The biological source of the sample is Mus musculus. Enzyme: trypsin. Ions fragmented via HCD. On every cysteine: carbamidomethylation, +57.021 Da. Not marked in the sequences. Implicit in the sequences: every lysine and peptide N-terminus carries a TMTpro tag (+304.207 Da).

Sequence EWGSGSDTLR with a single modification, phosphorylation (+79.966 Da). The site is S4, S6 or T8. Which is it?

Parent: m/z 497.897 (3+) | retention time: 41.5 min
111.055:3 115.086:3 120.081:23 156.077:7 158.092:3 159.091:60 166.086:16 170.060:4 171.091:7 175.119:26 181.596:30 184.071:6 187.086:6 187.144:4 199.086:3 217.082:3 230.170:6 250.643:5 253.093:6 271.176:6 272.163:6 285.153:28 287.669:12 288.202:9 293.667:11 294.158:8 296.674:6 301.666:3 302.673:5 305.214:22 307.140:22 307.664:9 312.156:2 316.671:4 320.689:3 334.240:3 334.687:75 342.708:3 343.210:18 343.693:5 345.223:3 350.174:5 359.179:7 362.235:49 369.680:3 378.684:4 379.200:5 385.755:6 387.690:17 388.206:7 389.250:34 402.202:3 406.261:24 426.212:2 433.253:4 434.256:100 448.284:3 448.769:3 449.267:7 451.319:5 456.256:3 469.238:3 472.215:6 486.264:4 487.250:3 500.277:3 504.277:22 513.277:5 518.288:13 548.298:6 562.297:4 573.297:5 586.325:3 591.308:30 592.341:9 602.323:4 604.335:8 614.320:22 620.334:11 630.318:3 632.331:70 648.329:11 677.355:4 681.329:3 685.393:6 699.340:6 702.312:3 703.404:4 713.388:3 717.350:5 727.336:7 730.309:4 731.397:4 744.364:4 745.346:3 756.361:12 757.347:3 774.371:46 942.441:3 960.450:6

Putting the modification on S4 matches y5 at 591.308 and y6 at 648.329; putting it on S6 does not. S4 fits y3 at 389.250, y4 at 504.277 and y5 at 591.308; the alternative, T8, fails to. The site is S4, that is, EWGS(ph)GSDTLR.

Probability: 0.99
Labelled peaks: 158.09 y1-NH3; 159.09 imm. W; 175.12 y1; 271.18 y2-NH3; 288.20 y2; 305.21 whole tag; 359.18 y7-H3PO4(2+); 387.69 y8-H3PO4(2+); 389.25 y3; 406.26 a1; 434.26 b1; 486.26 y4-H2O; 487.25 y4-NH3; 504.28 y4; 573.30 y5-H2O; 591.31 y5; 592.34 a2; 602.32 b2-H2O; 620.33 b2; 630.32 y6-H2O; 648.33 y6; 677.36 b3; 717.35 y7-H3PO4; 774.37 y8-H3PO4; 960.45 y9-H3PO4